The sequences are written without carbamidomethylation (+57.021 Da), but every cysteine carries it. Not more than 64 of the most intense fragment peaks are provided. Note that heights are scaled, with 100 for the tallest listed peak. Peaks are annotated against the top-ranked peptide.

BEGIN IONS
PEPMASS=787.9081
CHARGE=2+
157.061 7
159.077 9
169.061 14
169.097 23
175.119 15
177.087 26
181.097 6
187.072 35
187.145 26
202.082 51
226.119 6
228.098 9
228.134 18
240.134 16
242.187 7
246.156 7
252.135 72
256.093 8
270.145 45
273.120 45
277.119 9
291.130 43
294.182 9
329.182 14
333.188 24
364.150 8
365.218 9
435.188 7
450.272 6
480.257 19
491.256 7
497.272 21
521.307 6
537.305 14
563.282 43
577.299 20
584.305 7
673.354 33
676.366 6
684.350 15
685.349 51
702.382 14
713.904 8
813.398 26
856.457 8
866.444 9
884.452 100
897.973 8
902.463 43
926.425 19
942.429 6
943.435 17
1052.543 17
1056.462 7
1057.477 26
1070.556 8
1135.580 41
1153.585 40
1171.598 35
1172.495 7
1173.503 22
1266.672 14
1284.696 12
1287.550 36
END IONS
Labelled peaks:
177.087	y2
291.130	y3
673.354	y7
702.382	b6
902.463	b8
1070.556	b10
1171.598	b11
1284.696	b12
159.077	y2-18
273.120	y3-18
450.272	b4-18
537.305	b5-18
884.452	b8-18
491.256	b9-18^2+
1052.543	b10-18
1153.585	b11-18
577.299	b11-18^2+
1266.672	b12-18
169.097	internal AP
202.082	internal NS
228.134	internal IN
240.134	internal APA
242.187	internal IK
252.135	internal PAT-18
270.145	internal PAT
277.119	internal FE
329.182	internal TIN
364.150	internal SFE
435.188	internal SFEA
497.272	internal PATIN
584.305	internal PATINS
Top hit: EPIKSFEAPATINSA [90%]
Modifications: none; Molecular formula: C70H111N17O24; Monoisotopic mass: 1573.7988 Da; Mass error: +1.8 ppm; Cleavages seen: 6 of 14; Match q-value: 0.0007; Source protein: Serine-threonine kinase receptor-associated protein (Strap, Q9Z1Z2); Position in protein: 215-229; Neutral mass: 1573.802 Da; Residues the ladder does not order: E1-F6, E7-A8, P9-A10, S14-A15

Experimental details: Which protease was used? None; the peptides were measured undigested. The experiment used Q Exactive as its mass spectrometer.